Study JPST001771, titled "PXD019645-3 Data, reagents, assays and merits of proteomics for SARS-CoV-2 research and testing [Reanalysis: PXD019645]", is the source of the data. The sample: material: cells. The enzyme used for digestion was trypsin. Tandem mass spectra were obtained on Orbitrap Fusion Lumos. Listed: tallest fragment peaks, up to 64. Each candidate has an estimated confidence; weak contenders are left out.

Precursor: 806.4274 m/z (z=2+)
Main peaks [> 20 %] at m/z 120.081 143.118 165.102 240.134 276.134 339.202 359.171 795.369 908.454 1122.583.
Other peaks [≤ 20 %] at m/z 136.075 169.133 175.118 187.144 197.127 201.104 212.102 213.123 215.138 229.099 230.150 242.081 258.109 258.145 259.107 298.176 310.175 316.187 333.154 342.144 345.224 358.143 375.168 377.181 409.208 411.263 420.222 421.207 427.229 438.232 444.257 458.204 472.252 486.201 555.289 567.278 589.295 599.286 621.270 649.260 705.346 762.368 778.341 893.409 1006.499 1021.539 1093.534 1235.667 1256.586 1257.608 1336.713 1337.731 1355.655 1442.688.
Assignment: FQTITILPMEQYK
ID confidence: 99%
Modifications: none
Calculated monoisotopic mass: 1610.8378 Da
Mass error: +1.5 ppm
Backbone bonds with an ion: 9 of 12
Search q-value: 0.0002
Neutral mass: 1610.840 Da
Order not fixed by the main ion series: F1-Q2, P8-M9, Y12-K13
Peak labels: 310.175 y2 | 438.232 y3 | 567.278 y4 | 795.369 y6 | 908.454 y7 | 1021.539 y8 | 1122.583 y9 | 1235.667 y10 | 1336.713 y11 | 276.134 b2 | 377.181 b3 | 420.222 y3-H2O | 421.207 y3-NH3 | 778.341 y6-NH3 | 259.107 b2-NH3 | 359.171 b3-H2O | 472.252 b4-H2O | 187.144 internal TI-CO | 197.127 internal TI-H2O | 201.104 internal PM-CO | 215.138 internal TI | 229.099 internal PM | 258.109 internal EQ | 298.176 internal TIT-H2O | 316.187 internal TIT | 358.143 internal PME | 486.201 internal PMEQ | 649.260 internal PMEQY | 120.081 immonium F | 136.075 immonium Y